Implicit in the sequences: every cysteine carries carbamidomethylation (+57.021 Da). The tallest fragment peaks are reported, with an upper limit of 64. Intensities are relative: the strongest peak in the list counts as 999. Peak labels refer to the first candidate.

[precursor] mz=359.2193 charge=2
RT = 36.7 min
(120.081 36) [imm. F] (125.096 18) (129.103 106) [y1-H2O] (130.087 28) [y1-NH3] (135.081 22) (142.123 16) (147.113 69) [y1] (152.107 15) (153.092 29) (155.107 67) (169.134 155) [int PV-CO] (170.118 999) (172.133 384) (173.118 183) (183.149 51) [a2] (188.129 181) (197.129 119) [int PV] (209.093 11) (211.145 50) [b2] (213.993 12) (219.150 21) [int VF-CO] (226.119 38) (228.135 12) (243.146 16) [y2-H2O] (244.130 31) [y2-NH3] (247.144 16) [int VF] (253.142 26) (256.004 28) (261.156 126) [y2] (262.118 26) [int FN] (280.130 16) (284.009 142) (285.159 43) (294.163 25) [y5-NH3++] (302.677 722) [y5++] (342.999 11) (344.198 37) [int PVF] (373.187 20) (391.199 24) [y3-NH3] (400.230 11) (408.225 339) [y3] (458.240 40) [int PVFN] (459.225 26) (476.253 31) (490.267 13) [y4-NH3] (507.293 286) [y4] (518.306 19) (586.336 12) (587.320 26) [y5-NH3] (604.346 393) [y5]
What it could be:
1. LPVFNK: high, 99%
Modified residues: none | Calculated monoisotopic mass: 716.4221 Da | Measured neutral mass: 716.424 Da

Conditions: This sample is of Homo sapiens origin. Protease for the digest: trypsin. Fragmentation | HCD.